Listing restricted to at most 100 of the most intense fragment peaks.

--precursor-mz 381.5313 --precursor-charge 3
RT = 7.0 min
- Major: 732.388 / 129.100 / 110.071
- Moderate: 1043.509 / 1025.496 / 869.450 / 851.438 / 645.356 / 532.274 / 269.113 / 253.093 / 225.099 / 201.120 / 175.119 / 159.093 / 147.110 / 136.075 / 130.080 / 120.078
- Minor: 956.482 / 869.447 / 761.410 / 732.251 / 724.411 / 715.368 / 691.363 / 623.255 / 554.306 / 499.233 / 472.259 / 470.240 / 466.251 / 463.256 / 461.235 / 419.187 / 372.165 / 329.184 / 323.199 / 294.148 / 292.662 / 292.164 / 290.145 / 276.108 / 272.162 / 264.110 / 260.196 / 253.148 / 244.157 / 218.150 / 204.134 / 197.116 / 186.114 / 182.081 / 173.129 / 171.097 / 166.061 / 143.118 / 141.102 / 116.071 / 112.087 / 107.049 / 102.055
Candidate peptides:
1. VSSHSLLEDR [0.99]
Calculated mass: 1141.5728 Da
Precursor error: -0.6 ppm
Share of listed intensity explained: 40%
Bonds covered: 9 of 9
Observed mass: 1141.572 Da
Order not fixed by the main ion series: none
Fragment matches: y1 = 175.119, y2 = 290.145, y3 = 419.187, y4 = 532.274, y5 = 645.356, y6 = 732.388, y7 = 869.447, y8 = 956.482, y9 = 1043.509, y6-NH3 = 715.368, y7-H2O = 851.438, y9-H2O = 1025.496, Imm-E = 102.055, Imm-H = 110.071, Imm-R-NH3 = 112.087

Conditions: Digestion: trypsin.